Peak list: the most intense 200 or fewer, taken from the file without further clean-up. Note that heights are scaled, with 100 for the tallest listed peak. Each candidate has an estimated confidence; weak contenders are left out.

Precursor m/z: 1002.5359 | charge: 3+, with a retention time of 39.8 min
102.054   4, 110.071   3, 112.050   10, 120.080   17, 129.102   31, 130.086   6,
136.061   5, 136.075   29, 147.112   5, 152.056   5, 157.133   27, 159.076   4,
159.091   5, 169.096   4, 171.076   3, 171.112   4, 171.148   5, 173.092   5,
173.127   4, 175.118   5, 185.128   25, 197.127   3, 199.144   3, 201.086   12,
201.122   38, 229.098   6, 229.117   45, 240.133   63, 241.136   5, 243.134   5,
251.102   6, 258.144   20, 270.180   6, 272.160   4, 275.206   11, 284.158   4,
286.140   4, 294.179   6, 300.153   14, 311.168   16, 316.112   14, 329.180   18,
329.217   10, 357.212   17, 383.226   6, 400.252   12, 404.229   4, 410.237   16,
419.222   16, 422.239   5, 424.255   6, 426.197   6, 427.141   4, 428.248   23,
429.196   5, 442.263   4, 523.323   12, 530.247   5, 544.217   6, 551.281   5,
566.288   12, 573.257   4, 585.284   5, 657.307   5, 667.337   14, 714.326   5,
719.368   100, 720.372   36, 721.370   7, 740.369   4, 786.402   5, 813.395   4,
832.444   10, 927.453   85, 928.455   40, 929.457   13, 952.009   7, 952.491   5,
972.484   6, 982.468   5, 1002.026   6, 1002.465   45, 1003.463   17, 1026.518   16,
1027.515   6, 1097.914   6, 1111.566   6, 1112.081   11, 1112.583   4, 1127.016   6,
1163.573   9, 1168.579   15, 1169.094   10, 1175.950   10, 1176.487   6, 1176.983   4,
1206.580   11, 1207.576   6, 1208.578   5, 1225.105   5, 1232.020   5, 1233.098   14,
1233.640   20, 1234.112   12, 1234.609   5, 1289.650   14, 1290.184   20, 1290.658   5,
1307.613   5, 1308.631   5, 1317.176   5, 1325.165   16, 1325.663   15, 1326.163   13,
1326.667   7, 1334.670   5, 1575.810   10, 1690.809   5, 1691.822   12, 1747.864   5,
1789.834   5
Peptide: GTVVAIENGYVLVDAGLKSESAIPAEQFK
Confidence in the match: 0.99
Mods: none; Chemical formula: C135H217N33O44; Theoretical neutral mass: 3004.5757 Da; Error: +3.4 ppm; Share of listed intensity explained: 40%; Bond coverage: 15 of 28; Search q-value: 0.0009; Source protein: 30S ribosomal protein S1 (VC_1915, Q9KQT3); Position in protein: 26-54; Neutral mass: 3004.586 Da; Order not shown by the fragments: G1-T2, I6-N8, G9-V11, L12-D14, A15-L17, S19-A22, P24-A25
Annotation: 102.054 imm. E; 120.080 imm. F; 129.102 y1-18; 130.086 y1-17; 136.075 imm. Y; 147.112 y1; 159.076 b2; 240.133 b3-18; 241.136 b3-18 13C; 258.144 b3; 270.180 int. VVA; 272.160 int. SAI; 286.140 int. VDA; 294.179 y2; 329.217 a4; 357.212 b4; 400.252 a5; 404.229 y3-18; 410.237 b5-18; 422.239 y3; 426.197 int. PAEQ; 428.248 b5; 523.323 b6-18; 551.281 y4; 719.368 y6; 720.372 y6 13C; 721.370 y6 13C2; 832.444 y7; 952.009 y18^2+; 1111.566 y21^2+; 1206.580 y11; 1207.576 y11 13C; 1208.578 y11 13C2; 1289.650 y24^2+; 1325.165 y25^2+; 1325.663 y25^2+ 13C; 1326.163 y25^2+ 13C2; 1326.667 y25^2+ 13C3; 1334.670 y12; 1575.810 y15

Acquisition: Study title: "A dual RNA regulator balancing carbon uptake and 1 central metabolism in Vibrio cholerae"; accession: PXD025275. Taxon: Vibrio cholerae O1 biovar El Tor str. N16961. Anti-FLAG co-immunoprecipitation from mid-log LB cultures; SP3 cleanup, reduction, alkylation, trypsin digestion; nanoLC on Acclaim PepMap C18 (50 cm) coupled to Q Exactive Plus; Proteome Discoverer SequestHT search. Sample conditions: material: cell lysate immunoprecipitate; genotype: wild type with empty vector control; treatment: anti-FLAG pull-down; medium: LB; time: mid-log phase. Protease: trypsin. Instrument = Q Exactive Plus; fragmentation = HCD.